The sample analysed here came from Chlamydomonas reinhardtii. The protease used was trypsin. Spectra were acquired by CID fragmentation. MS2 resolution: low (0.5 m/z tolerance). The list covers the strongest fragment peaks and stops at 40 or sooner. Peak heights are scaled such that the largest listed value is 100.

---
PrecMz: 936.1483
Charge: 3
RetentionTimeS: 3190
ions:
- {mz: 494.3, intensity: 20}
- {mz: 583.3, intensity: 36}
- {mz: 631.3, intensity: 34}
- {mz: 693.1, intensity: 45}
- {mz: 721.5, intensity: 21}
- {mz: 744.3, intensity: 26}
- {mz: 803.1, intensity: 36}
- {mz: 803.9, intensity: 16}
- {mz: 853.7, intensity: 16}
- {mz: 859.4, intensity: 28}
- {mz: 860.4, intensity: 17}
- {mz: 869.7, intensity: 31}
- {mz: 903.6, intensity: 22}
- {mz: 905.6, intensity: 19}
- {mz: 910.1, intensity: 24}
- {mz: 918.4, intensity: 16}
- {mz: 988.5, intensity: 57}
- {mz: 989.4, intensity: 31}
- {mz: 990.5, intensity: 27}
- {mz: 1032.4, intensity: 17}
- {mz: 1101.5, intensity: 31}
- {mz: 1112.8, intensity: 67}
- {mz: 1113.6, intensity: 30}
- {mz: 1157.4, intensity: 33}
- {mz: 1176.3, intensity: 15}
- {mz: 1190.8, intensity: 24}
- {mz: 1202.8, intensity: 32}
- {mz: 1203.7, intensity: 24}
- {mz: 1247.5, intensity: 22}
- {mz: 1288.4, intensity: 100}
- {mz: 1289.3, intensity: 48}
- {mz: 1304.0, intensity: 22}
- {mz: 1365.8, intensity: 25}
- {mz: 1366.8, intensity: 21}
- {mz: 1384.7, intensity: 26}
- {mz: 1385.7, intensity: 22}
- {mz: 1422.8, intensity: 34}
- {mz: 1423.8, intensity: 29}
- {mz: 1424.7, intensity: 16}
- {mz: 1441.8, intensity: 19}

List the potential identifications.
VTIIRPPGVGPDYGPWIEDIHFDGR [0.99]

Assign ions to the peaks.
m/z 494.3: y4
m/z 631.3: y5
m/z 744.3: y6
m/z 859.4: y7
m/z 988.5: y8
m/z 1101.5: y9
m/z 1384.7: y11
m/z 693.1: y11^2
m/z 1441.8: y12
m/z 721.5: y12^2
m/z 803.1: y13^2
m/z 1112.8: y20^2
m/z 1190.8: y21^2
m/z 1247.5: y22^2
m/z 1304.0: y23^2
m/z 869.7: y23^3
m/z 583.3: b5
m/z 1202.8: b12
m/z 1365.8: b13
m/z 1422.8: b14
m/z 853.7: b16^2
m/z 910.1: b17^2
m/z 1032.4: b19^2
m/z 1157.4: b21^2
m/z 1288.4: b23^2
m/z 905.6: a9
m/z 989.4: y8+i
m/z 1203.7: b12+i
m/z 1366.8: b13+i
m/z 1385.7: y11+i
m/z 1423.8: b14+i

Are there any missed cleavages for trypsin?
None.

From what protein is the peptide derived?
Uncharacterized protein (CHLRE_17g708750v5, A0A2K3CPG2), residues 268 to 292.

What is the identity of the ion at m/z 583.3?
Assignment for m/z 583.3: b5, i.e. the first 5 residues (VTIIR), charge 1+.